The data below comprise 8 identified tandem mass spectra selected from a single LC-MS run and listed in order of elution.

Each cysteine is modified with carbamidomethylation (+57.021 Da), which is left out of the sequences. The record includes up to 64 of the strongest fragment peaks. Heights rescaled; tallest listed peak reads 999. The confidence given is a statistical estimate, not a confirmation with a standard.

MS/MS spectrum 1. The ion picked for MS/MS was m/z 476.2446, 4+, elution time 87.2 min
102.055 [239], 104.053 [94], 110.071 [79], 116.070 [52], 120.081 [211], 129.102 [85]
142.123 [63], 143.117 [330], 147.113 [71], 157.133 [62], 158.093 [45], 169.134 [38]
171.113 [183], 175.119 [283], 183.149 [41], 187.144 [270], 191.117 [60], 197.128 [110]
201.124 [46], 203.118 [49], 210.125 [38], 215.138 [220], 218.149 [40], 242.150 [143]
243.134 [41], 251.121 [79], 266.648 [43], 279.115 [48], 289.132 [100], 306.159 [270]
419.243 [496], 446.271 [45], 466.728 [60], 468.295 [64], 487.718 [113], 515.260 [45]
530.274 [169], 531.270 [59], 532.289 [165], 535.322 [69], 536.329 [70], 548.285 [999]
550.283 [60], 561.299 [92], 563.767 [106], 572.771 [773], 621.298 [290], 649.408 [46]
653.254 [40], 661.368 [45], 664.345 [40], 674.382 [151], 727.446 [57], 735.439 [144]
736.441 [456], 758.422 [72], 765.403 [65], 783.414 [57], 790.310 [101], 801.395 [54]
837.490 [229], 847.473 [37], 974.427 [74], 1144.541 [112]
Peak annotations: 175.119 [y1 +R]; 306.159 [y2 +M]; 419.243 [y3 +I]; 210.125 [y3²⁺]; 548.285 [y4 +E]; 661.368 [y5 +L]; 758.422 [y6 +P]; 171.113 [b2 +AV]; 242.150 [b3 +A]; 664.345 [b7]; 801.395 [b8 +H]; 515.260 [b10²⁺ +LD]; 1144.541 [b11 +D]; 572.771 [b11²⁺]; 621.298 [b12²⁺ +P]; 158.093 [y1-NH3]; 289.132 [y2-NH3]; 530.274 [y4-H2O]; 563.767 [b11-H2O²⁺]; 143.117 [a2]; 215.138 [LE-CO internal]; 243.134 [LE internal]; 102.055 [imm. E]; 104.053 [imm. M]; 110.071 [imm. H]
Top candidate: AVALHGDHLDDPLEIMR (high)
Share of listed intensity explained: 59% | Neutral mass: 1900.949 Da

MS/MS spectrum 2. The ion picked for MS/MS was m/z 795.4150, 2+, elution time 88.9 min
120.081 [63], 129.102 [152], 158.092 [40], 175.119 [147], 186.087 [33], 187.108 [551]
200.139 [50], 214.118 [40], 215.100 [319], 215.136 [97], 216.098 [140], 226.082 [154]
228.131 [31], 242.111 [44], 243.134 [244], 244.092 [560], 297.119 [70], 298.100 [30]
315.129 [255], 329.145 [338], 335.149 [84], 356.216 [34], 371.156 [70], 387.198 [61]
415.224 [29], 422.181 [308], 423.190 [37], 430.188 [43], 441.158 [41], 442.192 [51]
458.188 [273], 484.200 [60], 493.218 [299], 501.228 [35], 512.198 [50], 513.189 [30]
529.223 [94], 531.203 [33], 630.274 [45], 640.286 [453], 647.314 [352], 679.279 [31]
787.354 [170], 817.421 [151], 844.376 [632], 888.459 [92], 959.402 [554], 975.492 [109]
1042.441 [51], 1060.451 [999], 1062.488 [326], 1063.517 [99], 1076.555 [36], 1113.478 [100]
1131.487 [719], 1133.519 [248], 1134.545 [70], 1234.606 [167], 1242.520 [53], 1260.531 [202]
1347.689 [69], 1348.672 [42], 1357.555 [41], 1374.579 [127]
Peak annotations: 175.119 [y1 +R]; 387.198 [y3 +PD]; 647.314 [y5 +PY]; 817.421 [y7 +GI]; 888.459 [y8 +A]; 975.492 [y9 +S]; 1234.606 [y12 +TAS]; 1347.689 [y13 +I]; 243.134 [b2 +IE]; 356.216 [b3 +I]; 158.092 [y1-NH3]; 215.136 [a2]
Top candidate: IEITASSAGIPYPDR (fairly high)
Share of listed intensity explained: 14% | Neutral mass: 1588.815 Da
Apparently also in the isolation window: DVNEATDGFFASCR/2 at m/z 794.84, with 329.145 [b3]; 335.149 [y2]; 422.181 [y3]; 458.188 [b4]; 493.218 [y4]; 529.223 [b5]; 630.274 [b6]; 640.286 [y5]; 787.354 [y6]; 844.376 [y7]; 959.402 [y8]; 1060.451 [y9]; 1131.487 [y10]; 1260.531 [y11]; 1374.579 [y12]

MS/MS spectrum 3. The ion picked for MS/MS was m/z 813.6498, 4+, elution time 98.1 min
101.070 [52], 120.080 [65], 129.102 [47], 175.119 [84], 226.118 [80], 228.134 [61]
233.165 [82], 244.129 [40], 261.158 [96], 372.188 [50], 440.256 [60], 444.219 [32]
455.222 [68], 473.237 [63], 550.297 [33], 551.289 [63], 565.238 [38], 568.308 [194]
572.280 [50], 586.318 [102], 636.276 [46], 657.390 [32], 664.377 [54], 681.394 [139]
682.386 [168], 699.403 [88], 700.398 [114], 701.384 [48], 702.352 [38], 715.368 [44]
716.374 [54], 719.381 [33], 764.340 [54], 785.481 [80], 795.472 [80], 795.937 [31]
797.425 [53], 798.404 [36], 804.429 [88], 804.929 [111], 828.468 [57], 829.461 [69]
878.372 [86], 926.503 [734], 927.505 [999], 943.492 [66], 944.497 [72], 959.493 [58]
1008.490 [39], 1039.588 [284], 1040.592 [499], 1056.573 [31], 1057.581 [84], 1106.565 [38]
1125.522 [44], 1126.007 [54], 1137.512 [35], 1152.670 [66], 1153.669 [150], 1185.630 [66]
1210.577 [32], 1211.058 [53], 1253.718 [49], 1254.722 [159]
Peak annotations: 175.119 [y1 +R]; 565.238 [y4 +QM[Oxidation]D]; 636.276 [y5 +A]; 764.340 [y6 +Q]; 878.372 [y7 +N]; 1125.522 [y20²⁺]; 1210.577 [y22²⁺ +GL]; 261.158 [b2 +LF]; 719.381 [b7]; 572.280 [y5-CH4SO]; 702.352 [b7-NH3]; 943.492 [b19-H2O²⁺]; 233.165 [a2]; 101.070 [imm. Q]; 120.080 [imm. F]
Top candidate: LFATANTIGLGDTTGLYHGTQQINQAQM[Oxidation]DR (fairly high)
Share of listed intensity explained: 13% | Neutral mass: 3250.570 Da
Apparently also in the isolation window: GSVQTIIPLGENGALR/2 at m/z 812.96, with 244.129 [b3]; 372.188 [b4]; 473.237 [b5]; 586.318 [b6]; 699.403 [b7]; 926.503 [y9]; 1039.588 [y10]; 1152.670 [y11]; 1253.718 [y12]

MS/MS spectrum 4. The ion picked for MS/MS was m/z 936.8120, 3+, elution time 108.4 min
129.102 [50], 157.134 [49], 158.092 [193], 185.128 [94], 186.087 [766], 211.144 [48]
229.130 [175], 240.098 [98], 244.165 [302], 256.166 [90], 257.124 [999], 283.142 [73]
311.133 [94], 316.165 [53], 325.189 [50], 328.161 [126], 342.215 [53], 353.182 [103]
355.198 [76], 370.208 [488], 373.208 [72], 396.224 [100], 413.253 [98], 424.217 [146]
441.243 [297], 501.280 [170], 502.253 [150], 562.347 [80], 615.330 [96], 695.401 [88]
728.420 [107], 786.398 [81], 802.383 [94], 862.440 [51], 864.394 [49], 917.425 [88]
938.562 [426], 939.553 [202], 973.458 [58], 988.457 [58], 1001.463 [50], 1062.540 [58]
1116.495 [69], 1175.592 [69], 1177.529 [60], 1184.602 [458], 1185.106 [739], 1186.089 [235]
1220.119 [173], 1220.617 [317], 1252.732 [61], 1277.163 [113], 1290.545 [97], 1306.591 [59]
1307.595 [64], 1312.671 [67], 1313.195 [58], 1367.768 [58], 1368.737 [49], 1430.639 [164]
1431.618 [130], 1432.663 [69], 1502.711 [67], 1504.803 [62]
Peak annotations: 244.165 [y2 +PK]; 373.208 [y3 +E]; 502.253 [y4 +E]; 615.330 [y5 +I]; 728.420 [y6 +L]; 938.562 [y8 +PI]; 1252.732 [y11 +QSV]; 1367.768 [y12 +D]; 1504.803 [y13 +H]; 1062.540 [y18²⁺]; 1184.602 [y20²⁺ +PF]; 1220.119 [y21²⁺ +A]; 186.087 [b2 +NA]; 257.124 [b3 +A]; 370.208 [b4 +L]; 441.243 [b5 +A]; 1175.592 [b11]; 129.102 [y1-H2O]; 355.198 [y3-H2O]; 240.098 [b3-NH3]; 353.182 [b4-NH3]; 424.217 [b5-NH3]; 158.092 [a2]; 229.130 [a3]; 342.215 [a4]; 413.253 [a5]; 157.134 [AL-CO internal]; 185.128 [AL internal]; 211.144 [PI internal]; 256.166 [AAL internal]; 316.165 [APF internal]; 695.401 [PILIEE internal]; 1185.106 [y20²⁺ iso1]; 1220.617 [y21²⁺ iso1]
Top candidate: NAALAPFAYQQEHDQSVPILIEEPK (high)
Share of listed intensity explained: 72% | Protein match: Transmembrane protein (pRL120767, Q1M350) | Neutral mass: 2807.414 Da

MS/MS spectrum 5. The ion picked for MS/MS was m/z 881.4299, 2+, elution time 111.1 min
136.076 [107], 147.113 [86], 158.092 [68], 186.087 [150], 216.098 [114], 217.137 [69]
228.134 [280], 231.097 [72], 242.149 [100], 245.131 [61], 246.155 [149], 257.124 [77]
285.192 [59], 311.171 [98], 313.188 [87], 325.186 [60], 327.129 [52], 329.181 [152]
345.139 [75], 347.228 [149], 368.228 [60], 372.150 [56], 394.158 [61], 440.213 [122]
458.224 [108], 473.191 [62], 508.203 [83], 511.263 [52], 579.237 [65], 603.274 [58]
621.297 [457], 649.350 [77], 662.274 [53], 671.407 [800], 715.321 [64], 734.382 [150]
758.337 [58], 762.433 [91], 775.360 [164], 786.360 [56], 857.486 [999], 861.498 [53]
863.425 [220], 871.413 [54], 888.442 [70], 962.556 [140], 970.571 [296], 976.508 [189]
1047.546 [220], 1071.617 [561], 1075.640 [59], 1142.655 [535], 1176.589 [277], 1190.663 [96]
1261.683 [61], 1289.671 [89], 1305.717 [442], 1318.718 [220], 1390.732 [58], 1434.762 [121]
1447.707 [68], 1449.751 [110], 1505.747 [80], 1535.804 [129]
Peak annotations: 246.155 [y2 +AR]; 621.297 [y5 +PYD]; 734.382 [y6 +I]; 863.425 [y7 +E]; 976.508 [y8 +L]; 1047.546 [y9 +A]; 1176.589 [y10 +E]; 1289.671 [y11 +L]; 1505.747 [y13 +DT]; 186.087 [b2 +NA]; 257.124 [b3 +A]; 372.150 [b4 +D]; 715.321 [b7 +TLE]; 786.360 [b8 +A]; 158.092 [a2]; 136.076 [imm. Y]
Top candidate: NAADTLEALEIPYDAR (fairly high)
Share of listed intensity explained: 24% | Neutral mass: 1760.845 Da
Apparently also in the isolation window: INTEYATIWPNITVK/2 at m/z 881.97, with 147.113 [y1]; 228.134 [b2]; 329.181 [b3]; 347.228 [y3]; 458.224 [b4]; 671.407 [y6]; 857.486 [y7]; 970.571 [y8]; 1071.617 [y9]; 1142.655 [y10]; 1305.717 [y11]; 1434.762 [y12]; 1535.804 [y13]

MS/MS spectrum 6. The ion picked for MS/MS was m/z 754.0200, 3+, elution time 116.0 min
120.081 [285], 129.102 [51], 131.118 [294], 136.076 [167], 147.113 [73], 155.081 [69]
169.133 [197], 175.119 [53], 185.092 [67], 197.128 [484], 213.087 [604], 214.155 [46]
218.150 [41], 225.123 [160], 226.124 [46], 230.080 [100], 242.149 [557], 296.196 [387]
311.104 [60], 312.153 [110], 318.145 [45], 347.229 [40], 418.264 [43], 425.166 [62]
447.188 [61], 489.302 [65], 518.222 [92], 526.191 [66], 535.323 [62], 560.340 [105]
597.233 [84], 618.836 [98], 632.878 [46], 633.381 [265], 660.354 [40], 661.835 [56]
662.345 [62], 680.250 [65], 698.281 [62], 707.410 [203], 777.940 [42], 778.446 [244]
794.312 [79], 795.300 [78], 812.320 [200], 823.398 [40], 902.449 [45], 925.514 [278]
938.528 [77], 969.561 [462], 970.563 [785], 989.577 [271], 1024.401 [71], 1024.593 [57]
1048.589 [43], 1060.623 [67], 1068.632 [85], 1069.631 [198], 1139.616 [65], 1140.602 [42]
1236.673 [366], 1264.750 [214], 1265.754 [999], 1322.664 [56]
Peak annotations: 147.113 [y1 +K]; 347.229 [y3 +TV]; 418.264 [y4 +A]; 489.302 [y5 +A]; 560.340 [y6 +A]; 707.410 [y7 +F]; 778.446 [y8 +A]; 925.514 [y9 +F]; 1024.593 [y10 +V]; 1139.616 [y11 +D]; 1236.673 [y12 +P]; 618.836 [y12²⁺]; 311.104 [b2 +YM[Oxidation]]; 526.191 [b5 +SGA]; 597.233 [b6 +A]; 698.281 [b7 +T]; 812.320 [b8 +N]; 1024.401 [b10 +PD]; 129.102 [y1-H2O]; 794.312 [b8-H2O]; 795.300 [b8-NH3]; 312.153 [PDV internal]; 425.166 [PDPD internal]; 120.081 [imm. F]; 136.076 [imm. Y]
Top candidate: YM[Oxidation]SGAATNPDPDVFAFAAATVK (high)
Share of listed intensity explained: 29% | Neutral mass: 2259.038 Da
Apparently also in the isolation window: LQPVVPVLIVDDAK/2 at m/z 753.45, with 218.150 [y2]; 242.149 [b2]; 660.354 [y6]; 969.561 [y9]; 1068.632 [y10]; 1264.750 [y12]

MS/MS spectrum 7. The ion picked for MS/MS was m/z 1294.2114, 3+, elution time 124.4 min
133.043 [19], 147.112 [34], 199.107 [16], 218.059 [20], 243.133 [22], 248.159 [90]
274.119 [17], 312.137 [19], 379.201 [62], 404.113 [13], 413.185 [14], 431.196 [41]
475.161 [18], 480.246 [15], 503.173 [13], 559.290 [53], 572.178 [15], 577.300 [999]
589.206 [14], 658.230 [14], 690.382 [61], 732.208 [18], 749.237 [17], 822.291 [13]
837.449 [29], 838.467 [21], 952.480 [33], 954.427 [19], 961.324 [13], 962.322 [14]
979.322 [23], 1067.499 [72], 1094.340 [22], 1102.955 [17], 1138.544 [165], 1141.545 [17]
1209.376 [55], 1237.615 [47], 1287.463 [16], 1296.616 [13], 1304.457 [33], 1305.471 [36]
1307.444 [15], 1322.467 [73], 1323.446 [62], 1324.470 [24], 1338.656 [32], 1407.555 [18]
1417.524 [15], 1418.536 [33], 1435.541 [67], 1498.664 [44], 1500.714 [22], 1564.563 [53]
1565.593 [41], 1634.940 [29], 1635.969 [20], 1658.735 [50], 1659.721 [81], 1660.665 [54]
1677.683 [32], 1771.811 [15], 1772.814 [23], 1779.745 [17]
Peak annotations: 147.112 [y1 +K]; 248.159 [y2 +T]; 379.201 [y3 +M]; 480.246 [y4 +T]; 577.300 [y5 +P]; 690.382 [y6 +I]; 837.449 [y7 +F]; 952.480 [y8 +D]; 1067.499 [y9 +D]; 1138.544 [y10 +A]; 1237.615 [y11 +V]; 1338.656 [y12 +T]; 1498.664 [y13 +C]; 1658.735 [y14 +C]; 1771.811 [y15 +I]; 218.059 [b2 +GC]; 475.161 [b5 +GAE]; 589.206 [b6 +N]; 749.237 [b7 +C]; 979.322 [b9 +TE]; 1094.340 [b10 +D]; 1209.376 [b11 +D]; 1322.467 [b12 +I]; 1435.541 [b13 +I]; 1564.563 [b14 +E]; 1677.683 [b15 +L]; 559.290 [y5-H2O]; 572.178 [b6-NH3]; 732.208 [b7-NH3]; 961.324 [b9-H2O]; 1304.457 [b12-H2O]; 1417.524 [b13-H2O]; 1418.536 [b13-NH3]; 1660.665 [b15-NH3]; 1407.555 [a13]; 199.107 [PT internal]; 243.133 [IE internal]; 274.119 [CI internal]; 431.196 [PTMT internal]; 133.043 [imm. C(cam)]; 962.322 [b9-H2O iso1]; 1305.471 [b12-H2O iso1]; 1772.814 [y15 iso1]
Top candidate: GCGAENCTEDDIIELTNGCICCTVADDFIPTMTK (high)
Share of listed intensity explained: 84% | Neutral mass: 3879.612 Da

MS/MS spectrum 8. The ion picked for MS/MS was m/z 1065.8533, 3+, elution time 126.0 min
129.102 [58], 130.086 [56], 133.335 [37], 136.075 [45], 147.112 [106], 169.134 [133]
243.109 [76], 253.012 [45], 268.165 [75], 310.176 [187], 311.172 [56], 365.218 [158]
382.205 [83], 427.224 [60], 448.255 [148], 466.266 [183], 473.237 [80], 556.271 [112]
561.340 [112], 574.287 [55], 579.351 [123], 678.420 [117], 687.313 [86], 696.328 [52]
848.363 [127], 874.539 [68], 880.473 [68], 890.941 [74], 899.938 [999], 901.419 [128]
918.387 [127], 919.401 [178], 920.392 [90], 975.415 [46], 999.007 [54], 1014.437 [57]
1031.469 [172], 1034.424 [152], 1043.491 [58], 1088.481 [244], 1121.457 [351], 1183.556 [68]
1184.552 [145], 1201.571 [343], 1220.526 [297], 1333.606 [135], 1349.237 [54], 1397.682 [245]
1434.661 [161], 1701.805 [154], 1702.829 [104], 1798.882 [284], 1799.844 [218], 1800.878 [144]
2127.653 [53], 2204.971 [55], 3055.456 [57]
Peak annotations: 147.112 [y1 +K]; 310.176 [y2 +Y]; 473.237 [y3 +Y]; 574.287 [y4 +T]; 848.363 [y6 +CN]; 919.401 [y7 +A]; 1034.424 [y8 +D]; 1121.457 [y9 +S]; 1220.526 [y10 +V]; 1333.606 [y11 +I]; 1434.661 [y12 +T]; 1701.805 [y15 +PGL]; 1798.882 [y16 +P]; 899.938 [y16²⁺]; 243.109 [b3 +GAN]; 427.224 [b5 +LA]; 556.271 [b6 +E]; 687.313 [b7 +M]; 918.387 [b9 +CA]; 1031.469 [b10 +L]; 1088.481 [b11 +G]; 1201.571 [b12 +L]; 1397.682 [b14 +PV]; 129.102 [y1-H2O]; 130.086 [y1-NH3]; 890.941 [y16-H2O²⁺]; 1014.437 [b10-NH3]; 1183.556 [b12-H2O]; 1184.552 [b12-NH3]; 268.165 [GLP internal]; 365.218 [PPGL internal]; 448.255 [PVPPG internal]; 466.266 [PPGLT internal]; 561.340 [PVPPGL internal]; 579.351 [PPGLTI internal]; 136.075 [imm. Y]
Top candidate: GANLAEMCALGLPVPPGLTIVSDACNTYYK (high)
Share of listed intensity explained: 78% | Neutral mass: 3194.538 Da

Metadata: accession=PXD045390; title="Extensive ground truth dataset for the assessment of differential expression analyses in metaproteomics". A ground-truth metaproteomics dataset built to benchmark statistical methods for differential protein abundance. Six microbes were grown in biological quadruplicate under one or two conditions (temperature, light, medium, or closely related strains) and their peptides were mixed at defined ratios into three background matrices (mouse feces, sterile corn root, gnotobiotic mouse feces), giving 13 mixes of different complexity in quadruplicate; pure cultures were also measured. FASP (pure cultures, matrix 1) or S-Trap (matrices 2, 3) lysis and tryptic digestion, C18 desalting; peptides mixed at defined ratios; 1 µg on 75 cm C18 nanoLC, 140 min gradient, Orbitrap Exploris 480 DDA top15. The digestion used trypsin. Tandem mass spectra were obtained on Orbitrap Exploris 480 by means of HCD fragmentation.